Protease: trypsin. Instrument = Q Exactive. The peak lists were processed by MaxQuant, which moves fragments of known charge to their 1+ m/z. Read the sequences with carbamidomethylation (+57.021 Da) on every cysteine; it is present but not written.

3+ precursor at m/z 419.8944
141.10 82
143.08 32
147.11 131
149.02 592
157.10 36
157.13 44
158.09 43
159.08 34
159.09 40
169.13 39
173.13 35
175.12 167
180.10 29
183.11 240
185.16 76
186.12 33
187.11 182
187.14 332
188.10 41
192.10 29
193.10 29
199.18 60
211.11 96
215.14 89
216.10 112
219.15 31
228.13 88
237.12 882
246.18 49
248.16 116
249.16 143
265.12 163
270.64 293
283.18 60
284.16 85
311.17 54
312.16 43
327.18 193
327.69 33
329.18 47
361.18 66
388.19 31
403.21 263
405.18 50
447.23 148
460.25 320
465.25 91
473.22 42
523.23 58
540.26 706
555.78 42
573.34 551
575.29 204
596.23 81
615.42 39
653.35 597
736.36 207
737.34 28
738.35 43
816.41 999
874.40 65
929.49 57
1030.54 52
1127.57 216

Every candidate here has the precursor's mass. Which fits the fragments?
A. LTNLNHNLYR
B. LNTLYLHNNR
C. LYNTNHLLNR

B, sequence LNTLYLHNNR. b and y ions matched to peaks: 6 for A, 12 for B and 1 for C.

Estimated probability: 99%
Assigned peaks:
y1-NH3: 158.09
y1: 175.12
int TL-CO: 187.14
int NT-CO: 188.10
b2-NH3: 211.11
int TL: 215.14
int NT: 216.10
b2: 228.13
y4++: 270.64
b3-H2O: 311.17
b3-NH3: 312.16
y5++: 327.18
b3: 329.18
y3: 403.21
y7++: 465.25
y4-NH3: 523.23
y4: 540.26
y5: 653.35
y6: 816.41
y7: 929.49
y8: 1030.54
y9-NH3: 1127.57